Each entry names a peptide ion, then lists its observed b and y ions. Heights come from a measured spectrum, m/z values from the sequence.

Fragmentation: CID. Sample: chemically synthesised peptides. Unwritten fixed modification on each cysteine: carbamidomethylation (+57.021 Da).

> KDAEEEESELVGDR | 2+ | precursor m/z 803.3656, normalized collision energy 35
244.129	9	b2
290.146	3	y2
315.166	7	b3
347.167	41	y3
388.201	2	y7²⁺
416.172	1	b7²⁺
444.209	14	b4
446.236	35	y4
517.243	1	y9²⁺
524.209	1	b9²⁺
559.320	57	y5
573.251	18	b5
580.751	1	b10²⁺
630.286	2	b11²⁺
646.286	1	y11²⁺
688.362	25	y6
702.294	23	b6
716.310	1	b13²⁺
739.318	6	y13²⁺
775.394	89	y7
831.337	26	b7
904.437	77	y8
918.369	8	b8
1033.480	100	y9
1047.411	25	b9
1160.495	24	b10
1162.522	81	y10
1259.564	54	b11
1291.565	31	y11
1316.585	4	b12
1362.602	69	y12
1431.612	35	b13
1477.629	85	y13

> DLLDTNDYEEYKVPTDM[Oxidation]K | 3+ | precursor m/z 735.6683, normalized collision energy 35
229.118	7	b2
294.148	2	y2
304.141	1	y5²⁺
342.202	5	b3
353.676	1	y6²⁺
409.175	1	y3
417.723	1	y7²⁺
457.229	3	b4
499.255	1	y8²⁺
510.223	1	y4
558.277	2	b5
563.776	1	y9²⁺
607.276	5	y5
628.297	1	y10²⁺
672.320	2	b6
706.344	1	y6
709.829	3	y11²⁺
750.330	1	b12²⁺
767.343	4	y12²⁺
787.347	1	b7
799.865	2	b13²⁺
824.364	12	y13²⁺
834.439	1	y7
848.391	1	b14²⁺
874.888	28	y14²⁺
932.401	100	y15²⁺
950.410	1	b8
988.943	91	y16²⁺
997.502	1	y8
1029.946	1	b17²⁺
1045.485	1	y17²⁺
1079.453	1	b9
1126.545	1	y9
1208.495	1	b10
1255.588	1	y10
1371.559	1	b11
1418.651	1	y11
1499.654	1	b12
1598.722	1	b13

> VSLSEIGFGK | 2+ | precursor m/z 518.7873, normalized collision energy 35
147.113	1	y1
187.108	21	b2
204.134	11	y2
300.192	4	b3
351.203	16	y3
369.195	5	y7²⁺
387.224	9	b4
408.224	34	y4
425.737	34	y8²⁺
469.253	5	y9²⁺
629.350	10	b6
650.351	30	y6
686.372	5	b7
737.383	91	y7
833.440	10	b8
850.467	100	y8
890.462	3	b9
937.499	29	y9

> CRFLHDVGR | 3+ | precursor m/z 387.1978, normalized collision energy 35
159.073	2	b2²⁺
166.108	1	y3²⁺
175.119	13	y1
223.622	1	y4²⁺
232.140	11	y2
289.149	1	b4²⁺
292.151	41	y5²⁺
317.139	3	b2
331.209	51	y3
348.693	5	y6²⁺
357.679	56	b5²⁺
415.192	48	b6²⁺
422.227	3	y7²⁺
446.236	100	y4
464.207	17	b3
493.237	7	b8²⁺
500.278	4	y8²⁺
577.292	52	b4
583.295	12	y5
696.379	1	y6
714.350	1	b5
829.377	1	b6
843.447	1	y7

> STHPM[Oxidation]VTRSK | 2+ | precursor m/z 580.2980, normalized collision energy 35
189.087	1	b2
234.145	4	y2
326.146	34	b3
369.202	1	y6²⁺
385.679	5	b7²⁺
390.246	3	y3
417.729	17	y7²⁺
423.199	1	b4
463.729	7	b8²⁺
486.258	64	y8²⁺
491.294	7	y4
507.245	14	b9²⁺
536.782	8	y9²⁺
570.234	2	b5
590.362	4	y5
669.302	3	b6
737.397	4	y6
770.350	35	b7
834.450	100	y7
926.451	2	b8
971.509	2	y8
1013.483	4	b9

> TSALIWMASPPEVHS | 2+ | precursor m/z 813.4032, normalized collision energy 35
243.109	1	y2
260.124	1	b3
342.177	1	y3
373.208	2	b4
412.201	1	y8²⁺
471.220	1	y4
486.292	4	b5
568.273	2	y5
570.761	1	y10²⁺
627.303	1	y11²⁺
665.325	100	y6
672.372	5	b6
719.363	1	y13²⁺
752.357	33	y7
760.882	7	b14²⁺
762.879	1	y14²⁺
803.412	4	b7
823.394	8	y8
874.449	11	b8
954.435	10	y9
961.481	30	b9
1058.534	1	b10
1140.514	19	y10
1155.587	1	b11
1253.598	3	y11
1284.629	1	b12
1366.682	1	y12
1383.698	2	b13
1437.719	1	y13

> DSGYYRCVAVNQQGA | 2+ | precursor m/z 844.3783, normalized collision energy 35
260.088	1	b3
275.135	3	y3
403.194	4	y4
423.151	1	b4
501.211	1	b8²⁺
517.237	38	y5
536.729	1	b9²⁺
586.214	2	b5
586.264	2	b10²⁺
616.305	10	y6
633.306	1	y11²⁺
643.285	1	b11²⁺
687.342	21	y7
707.314	5	b12²⁺
714.838	1	y12²⁺
742.315	6	b6
743.349	5	y13²⁺
771.344	27	b13²⁺
786.410	6	y8
786.865	6	y14²⁺
799.854	18	b14²⁺
902.346	3	b7
946.441	3	y9
1001.415	36	b8
1072.452	20	b9
1102.542	4	y10
1171.520	100	b10
1265.606	3	y11
1285.563	11	b11
1413.622	8	b12
1541.680	1	b13

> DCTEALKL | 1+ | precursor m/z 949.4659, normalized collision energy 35
276.065	2	b2
373.281	15	y3
377.113	3	b3
444.318	18	y4
506.155	8	b4
573.361	6	y5
577.192	63	b5
674.408	11	y6
690.276	100	b6
818.371	19	b7
834.439	79	y7

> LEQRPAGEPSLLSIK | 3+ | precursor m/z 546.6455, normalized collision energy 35
174.118	1	y3²⁺
243.134	13	b2
260.197	1	y2
264.150	1	b4²⁺
287.202	1	y5²⁺
312.677	1	b5²⁺
347.229	2	y3
348.195	3	b6²⁺
371.193	2	b3
376.706	2	b7²⁺
379.245	45	y7²⁺
441.227	31	b8²⁺
460.313	4	y4
472.277	1	y9²⁺
489.754	5	b9²⁺
507.795	2	y10²⁺
527.294	10	b4
533.270	5	b10²⁺
556.322	1	y11²⁺
573.397	4	y5
589.812	3	b11²⁺
634.372	11	y12²⁺
660.429	5	y6
689.870	14	b13²⁺
695.383	2	b6
698.401	100	y13²⁺
746.412	2	b14²⁺
752.405	4	b7
757.482	25	y7
762.923	21	y14²⁺
881.448	17	b8
943.546	1	y9
978.500	1	b9
1014.583	1	y10
1065.532	1	b10
1111.636	1	y11
1178.616	1	b11
1267.737	1	y12

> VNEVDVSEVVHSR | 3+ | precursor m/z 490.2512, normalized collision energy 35
175.119	2	y1
200.109	1	y3²⁺
214.119	18	b2
249.643	1	y4²⁺
262.151	3	y2
299.177	1	y5²⁺
343.161	13	b3
363.698	2	y6²⁺
399.210	5	y3
407.214	14	y7²⁺
442.230	6	b4
456.749	9	y8²⁺
498.278	4	y4
514.262	70	y9²⁺
557.257	2	b5
563.796	67	y10²⁺
597.347	2	y5
628.318	100	y11²⁺
647.817	4	b12²⁺
656.325	1	b6
685.339	84	y12²⁺
726.389	1	y6
743.357	1	b7
813.421	3	y7
872.400	1	b8
912.490	1	y8
971.468	1	b9
1027.517	1	y9
1070.536	1	b10
1126.585	1	y10

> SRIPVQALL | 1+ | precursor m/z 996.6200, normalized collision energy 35
357.224	11	b3
444.282	7	y4
454.277	2	b4
553.346	13	b5
640.403	28	y6
681.404	24	b6
752.441	33	b7
753.487	19	y7
865.525	100	b8
909.588	5	y8

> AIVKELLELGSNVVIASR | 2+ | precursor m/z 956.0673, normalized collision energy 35
284.197	1	b3
333.188	9	y3
412.292	2	b4
446.272	13	y4
505.318	1	b9²⁺
508.298	1	y10²⁺
541.334	6	b5
545.341	9	y5
577.345	2	b11²⁺
629.362	1	y12²⁺
634.366	1	b12²⁺
644.409	5	y6
654.419	14	b6
733.435	4	b14²⁺
750.425	3	y14²⁺
758.452	17	y7
767.503	20	b7
814.473	18	y15²⁺
825.495	12	b16²⁺
845.484	37	y8
869.011	6	b17²⁺
896.545	25	b8
902.505	100	y9
920.549	5	y17²⁺
1009.629	44	b9
1015.589	46	y10
1066.651	18	b10
1144.632	38	y11
1153.683	6	b11
1257.716	26	y12
1267.726	5	b12
1366.794	16	b13
1370.800	15	y13
1465.862	17	b14
1499.843	9	y14
1578.947	15	b15
1627.938	1	y15
1649.984	5	b16
1737.016	3	b17

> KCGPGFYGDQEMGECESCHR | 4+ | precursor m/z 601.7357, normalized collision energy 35
175.119	1	y1
187.085	1	y4³⁺
230.099	1	y5³⁺
236.608	1	y3²⁺
250.618	1	b5²⁺
280.124	1	y4²⁺
283.443	2	y6³⁺
289.133	1	b2
312.178	1	y2
324.152	5	b6²⁺
326.457	1	y7³⁺
344.645	1	y5²⁺
345.464	1	y8³⁺
346.154	2	b3
389.144	2	y9³⁺
405.684	19	b7²⁺
424.661	3	y6²⁺
432.158	2	y10³⁺
434.195	12	b8²⁺
443.207	2	b4
472.209	2	y3
489.182	2	y7²⁺
491.708	11	b9²⁺
500.229	10	b5
513.187	5	y12³⁺
517.693	15	y8²⁺
532.194	13	y13³⁺
555.737	13	b10²⁺
559.241	4	y4
583.213	41	y9²⁺
586.549	50	y14³⁺
620.259	6	b11²⁺
635.571	5	y15³⁺
647.297	44	b6
647.734	44	y10²⁺
654.579	2	y16³⁺
688.283	2	y5
705.937	6	y18³⁺
711.763	17	y11²⁺
714.290	1	b13²⁺
759.280	7	y19³⁺
769.277	18	y12²⁺
778.811	2	b14²⁺
797.788	100	y13²⁺
810.360	19	b7
848.314	1	y6
858.826	1	b15²⁺
867.382	3	b8
879.319	26	y14²⁺
923.347	1	b16²⁺
952.853	1	y15²⁺
966.863	1	b17²⁺
981.364	1	y16²⁺
982.409	3	b9
1029.891	1	y17²⁺
1034.378	1	y8
1058.401	1	y18²⁺
1115.408	1	b19²⁺
1239.510	1	b11
1294.461	1	y10